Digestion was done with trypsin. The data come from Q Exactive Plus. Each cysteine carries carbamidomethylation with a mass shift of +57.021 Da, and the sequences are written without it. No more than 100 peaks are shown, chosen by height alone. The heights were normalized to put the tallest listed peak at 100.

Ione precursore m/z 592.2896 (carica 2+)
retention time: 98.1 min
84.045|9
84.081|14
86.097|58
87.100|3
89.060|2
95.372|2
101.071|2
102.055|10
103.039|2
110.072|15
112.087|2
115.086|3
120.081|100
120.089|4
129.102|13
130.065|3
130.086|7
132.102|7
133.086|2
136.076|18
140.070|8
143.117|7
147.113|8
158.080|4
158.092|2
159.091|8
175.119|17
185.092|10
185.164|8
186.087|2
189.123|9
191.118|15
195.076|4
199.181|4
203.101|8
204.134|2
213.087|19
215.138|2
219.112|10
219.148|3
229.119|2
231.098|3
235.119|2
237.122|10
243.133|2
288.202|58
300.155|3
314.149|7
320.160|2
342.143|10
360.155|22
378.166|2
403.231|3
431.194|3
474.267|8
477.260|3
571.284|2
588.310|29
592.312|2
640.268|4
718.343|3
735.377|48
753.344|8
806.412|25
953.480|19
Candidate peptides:
#1 ETFAFNADIR | secure, 99%
Formula: C53H78N14O17
Monoisotopic mass: 1182.5669 Da
Precursor error: -1.9 ppm
Intensity explained: 68%
Bonds covered: 8 of 9
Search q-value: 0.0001
From protein: Heat shock protein 90, putative (PBANKA_0805700, A0A509ANB9)
Location: 4-13
Precursor neutral mass: 1182.565 Da
Order not shown by the fragments: E1-T2
Annotated peaks: 84.045: imm E-H2O, 86.097: imm L/I, 87.100: imm L/I isotope, 102.055: a1, 112.087: imm R-NH3, 120.081: imm F, 158.092: y1-NH3, 175.119: y1, 186.087: int NA, 191.118: int FA-CO, 203.101: a2, 213.087: b2-H2O, 219.112: int FA, 229.119: int DI, 231.098: b2, 288.202: y2, 300.155: int ADI, 320.160: int TFA, 360.155: b3-H2O, 378.166: b3, 403.231: y3, 431.194: b4-H2O, 474.267: y4, 571.284: y5-NH3, 588.310: y5, 735.377: y6, 806.412: y7, 953.480: y8